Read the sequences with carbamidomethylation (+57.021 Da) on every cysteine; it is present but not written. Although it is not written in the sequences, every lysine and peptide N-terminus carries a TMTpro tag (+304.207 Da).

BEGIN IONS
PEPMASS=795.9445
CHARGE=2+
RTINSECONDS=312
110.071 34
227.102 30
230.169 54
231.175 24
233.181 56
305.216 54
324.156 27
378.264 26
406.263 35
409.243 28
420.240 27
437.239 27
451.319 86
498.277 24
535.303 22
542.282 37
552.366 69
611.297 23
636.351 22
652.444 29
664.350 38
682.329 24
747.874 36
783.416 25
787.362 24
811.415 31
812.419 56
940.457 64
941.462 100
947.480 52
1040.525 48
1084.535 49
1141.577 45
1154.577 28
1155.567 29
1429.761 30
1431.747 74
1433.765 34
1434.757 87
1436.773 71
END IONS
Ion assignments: y1 +K 451.319 | y2 +T 552.366 | b1 +T 406.263 | b2 +E 535.303 | b3 +E 664.350 | b4 +F 811.415 | b5 +E 940.457 | a1 378.264 | a3 636.351 | a4 783.416 | intact tag 305.216
Call: TEEFEVTK (almost certain, 99%)
PTMs: only the fixed ones; Chemical formula: C59[13C]14H117N11[15N]4O23; Calculated mass: 1589.8798 Da; Error: -3.4 ppm; Intensity explained: 28%; Bond coverage: 7 of 7; Source protein: Myeloid-derived growth factor (MYDGF, Q969H8); Organism: Homo sapiens

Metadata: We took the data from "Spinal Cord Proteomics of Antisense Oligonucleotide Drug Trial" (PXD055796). Organism of origin: Homo sapiens. Sample conditions: run type: fraction series; material: spinal cord tissue; extract: high-pH reversed-phase peptide fraction; fraction: 56. Peptides were produced with trypsin as the protease. The fragmentation method was HCD, and the measurements were made on Orbitrap Astral.